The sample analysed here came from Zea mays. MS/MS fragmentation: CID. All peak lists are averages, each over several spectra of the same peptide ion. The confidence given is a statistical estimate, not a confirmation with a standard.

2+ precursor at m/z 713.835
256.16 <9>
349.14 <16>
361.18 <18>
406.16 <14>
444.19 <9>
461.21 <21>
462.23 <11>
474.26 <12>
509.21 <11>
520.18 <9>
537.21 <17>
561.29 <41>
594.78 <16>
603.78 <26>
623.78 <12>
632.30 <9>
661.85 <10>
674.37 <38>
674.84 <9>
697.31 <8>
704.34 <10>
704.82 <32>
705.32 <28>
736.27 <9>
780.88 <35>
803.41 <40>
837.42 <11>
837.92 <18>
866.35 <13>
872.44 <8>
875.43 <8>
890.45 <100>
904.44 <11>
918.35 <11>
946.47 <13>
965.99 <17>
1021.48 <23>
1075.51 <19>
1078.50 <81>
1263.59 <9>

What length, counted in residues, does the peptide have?
Residue count: 13.

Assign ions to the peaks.
349.14 b3 | 361.18 y3 | 406.16 b4 | 461.21 MSEL internal | 474.26 y4 | 509.21 a5 | 520.18 b5-NH3 | 537.21 b5 | 561.29 y5 | 594.78 y11-H2O++ | 603.78 y11++ | 623.78 y12-NH3++ | 632.30 y12++ | 674.37 y6 | 704.82 precursor-H2O++ | 705.32 precursor-NH3++ | 803.41 y7 | 866.35 b8 | 872.44 y8-H2O | 890.45 y8 | 1021.48 y9 | 1078.50 y10 | 1263.59 y12

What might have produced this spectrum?
#1 YGQGMSELSLADR, probability 99%

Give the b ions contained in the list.
b3, b4, b5 and b8.

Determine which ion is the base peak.
m/z 890.45 is labelled y8, which refers to the last 8 residues (SELSLADR), charge 1+.